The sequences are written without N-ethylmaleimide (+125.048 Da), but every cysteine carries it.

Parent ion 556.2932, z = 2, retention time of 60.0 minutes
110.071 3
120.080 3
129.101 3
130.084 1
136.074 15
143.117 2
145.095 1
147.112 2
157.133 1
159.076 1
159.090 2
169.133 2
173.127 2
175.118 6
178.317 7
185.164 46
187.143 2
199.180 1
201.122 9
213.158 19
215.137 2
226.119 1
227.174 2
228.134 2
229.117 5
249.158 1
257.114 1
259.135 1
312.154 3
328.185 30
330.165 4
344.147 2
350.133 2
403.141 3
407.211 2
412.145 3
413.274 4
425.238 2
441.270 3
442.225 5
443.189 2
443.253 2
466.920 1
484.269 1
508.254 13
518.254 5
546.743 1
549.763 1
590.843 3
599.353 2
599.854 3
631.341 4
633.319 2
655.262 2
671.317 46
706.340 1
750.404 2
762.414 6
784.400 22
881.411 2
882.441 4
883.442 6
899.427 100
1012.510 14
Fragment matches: 136.074 imm. Y, 175.118 y1, 185.164 a2, 201.122 int. LD-CO, 213.158 b2, 229.117 int. LD, 328.185 b3, 413.274 a4, 441.270 b4, 508.254 y4, 671.317 y5, 784.400 y6, 881.411 y7-H2O, 899.427 y7, 1012.510 y8
Assignment: VLDIYTMTR
Estimated confidence: 99%
Also possible: n/a
Error: -2.2 ppm; Intensity explained: 74%; Bonds covered: 6 of 8; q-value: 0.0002; Termini: one end was not made by the enzyme; Order taken from the database: T6-T8

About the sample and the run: Species in the dataset: Yarrowia lipolytica and Rhodotorula toruloides. Conditions of this sample: strain: IFO0880; material: cells; method: label-free data-dependent acquisition, Orbitrap Fusion Lumos. The peptides result from digestion with trypsin. Fragmentation technique: HCD.